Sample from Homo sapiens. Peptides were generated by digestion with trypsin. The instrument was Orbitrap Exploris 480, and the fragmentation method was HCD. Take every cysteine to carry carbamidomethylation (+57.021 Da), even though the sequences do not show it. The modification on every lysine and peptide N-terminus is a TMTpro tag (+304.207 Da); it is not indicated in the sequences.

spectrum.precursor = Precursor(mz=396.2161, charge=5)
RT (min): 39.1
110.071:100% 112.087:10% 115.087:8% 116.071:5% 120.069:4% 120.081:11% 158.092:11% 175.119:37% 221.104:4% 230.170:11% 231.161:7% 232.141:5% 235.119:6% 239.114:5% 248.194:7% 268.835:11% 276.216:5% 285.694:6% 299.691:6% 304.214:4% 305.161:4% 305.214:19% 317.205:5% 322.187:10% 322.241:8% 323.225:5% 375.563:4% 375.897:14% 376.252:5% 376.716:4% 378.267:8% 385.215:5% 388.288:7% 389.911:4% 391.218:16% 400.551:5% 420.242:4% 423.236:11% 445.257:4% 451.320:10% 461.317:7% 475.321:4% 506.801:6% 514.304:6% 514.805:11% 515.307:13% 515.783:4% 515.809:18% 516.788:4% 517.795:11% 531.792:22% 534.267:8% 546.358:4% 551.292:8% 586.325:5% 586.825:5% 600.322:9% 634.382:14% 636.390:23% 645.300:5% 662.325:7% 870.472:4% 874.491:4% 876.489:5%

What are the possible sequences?
#1 RHPHTEHVQQTFR (confident)

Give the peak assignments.
110.071 [H immonium] | 112.087 [R-NH3 immonium] | 120.081 [F immonium] | 158.092 [y1-NH3] | 175.119 [y1] | 221.104 [HT-H2O internal] | 231.161 [b1++] | 235.119 [HP internal] | 239.114 [HT internal] | 299.691 [b2++] | 305.161 [y2-NH3] | 305.214 [whole tag] | 322.187 [y2] | 400.551 [b7+++] | 423.236 [y3] | 461.317 [b1] | 531.792 [b6++] | 534.267 [y4-NH3] | 551.292 [y4] | 600.322 [b7++] | 662.325 [y5-NH3]

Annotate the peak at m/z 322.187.
What appears at m/z 322.187 is y2, namely the last 2 residues (FR), charge 1+.